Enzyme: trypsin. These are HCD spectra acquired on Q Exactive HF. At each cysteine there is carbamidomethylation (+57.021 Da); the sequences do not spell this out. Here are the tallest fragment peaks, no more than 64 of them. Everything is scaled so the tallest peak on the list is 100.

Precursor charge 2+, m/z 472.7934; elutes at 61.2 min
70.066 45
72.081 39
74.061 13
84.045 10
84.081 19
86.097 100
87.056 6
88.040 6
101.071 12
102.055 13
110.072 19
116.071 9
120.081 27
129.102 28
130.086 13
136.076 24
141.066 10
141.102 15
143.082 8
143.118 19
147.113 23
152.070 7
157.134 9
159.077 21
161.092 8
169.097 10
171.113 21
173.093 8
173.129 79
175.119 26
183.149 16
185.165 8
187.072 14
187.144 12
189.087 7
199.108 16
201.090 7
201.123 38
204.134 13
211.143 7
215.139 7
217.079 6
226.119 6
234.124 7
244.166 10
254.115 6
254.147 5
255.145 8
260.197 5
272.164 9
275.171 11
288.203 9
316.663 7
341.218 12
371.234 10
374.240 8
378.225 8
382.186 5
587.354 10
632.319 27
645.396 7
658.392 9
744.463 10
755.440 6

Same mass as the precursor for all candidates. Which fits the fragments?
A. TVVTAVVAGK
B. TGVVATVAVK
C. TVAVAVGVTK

A.

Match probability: 99%
Fragment matches:
- Imm-V, 72.081
- a(1), 74.061
- Imm-K-NH3, 84.081
- y(1)-H2O, 129.102
- y(1)-NH3, 130.086
- y(1), 147.113
- a(2), 173.129
- b(2), 201.123
- y(2), 204.134
- y(3), 275.171
- int(AVVA), 341.218
- y(4), 374.240
- y(7), 645.396
- y(8), 744.463